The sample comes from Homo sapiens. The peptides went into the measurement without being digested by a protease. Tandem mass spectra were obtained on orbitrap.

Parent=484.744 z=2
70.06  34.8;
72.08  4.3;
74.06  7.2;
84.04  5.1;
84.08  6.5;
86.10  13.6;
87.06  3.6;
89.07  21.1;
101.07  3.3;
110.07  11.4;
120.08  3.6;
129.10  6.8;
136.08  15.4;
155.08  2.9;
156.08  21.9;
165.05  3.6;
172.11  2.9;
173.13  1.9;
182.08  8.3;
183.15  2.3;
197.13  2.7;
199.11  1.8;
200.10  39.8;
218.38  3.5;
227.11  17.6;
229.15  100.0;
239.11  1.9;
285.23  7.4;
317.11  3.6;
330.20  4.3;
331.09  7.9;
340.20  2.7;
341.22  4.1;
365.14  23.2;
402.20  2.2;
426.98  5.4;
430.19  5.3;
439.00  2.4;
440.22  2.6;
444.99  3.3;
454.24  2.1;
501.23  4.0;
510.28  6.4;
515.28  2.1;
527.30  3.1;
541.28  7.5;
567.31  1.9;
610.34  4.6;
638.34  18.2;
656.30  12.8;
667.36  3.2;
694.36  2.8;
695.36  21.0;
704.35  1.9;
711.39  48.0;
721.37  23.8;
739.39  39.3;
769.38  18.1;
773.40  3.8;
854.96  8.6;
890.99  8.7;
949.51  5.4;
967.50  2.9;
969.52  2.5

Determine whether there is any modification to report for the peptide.
No.

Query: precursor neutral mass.
Applying (m/z − 1.00728) × 2 yields 967.473 Da.

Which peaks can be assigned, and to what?
- 156.08: y_1
- 227.11: y_2
- 340.20: y_3
- 454.24: y_4
- 541.28: y_5
- 656.30: y_6
- 769.38: y_7
- 200.10: b_2
- 440.22: y_8-H2O^2
- 172.11: a_2
- 317.11: internal DSN
- 430.19: internal IDSN
- 84.04: immonium Q-NH3
- 86.10: immonium L/I
- 87.06: immonium N
- 101.07: immonium Q
- 110.07: immonium H

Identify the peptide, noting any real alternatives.
AQIDSNIAH (0.99)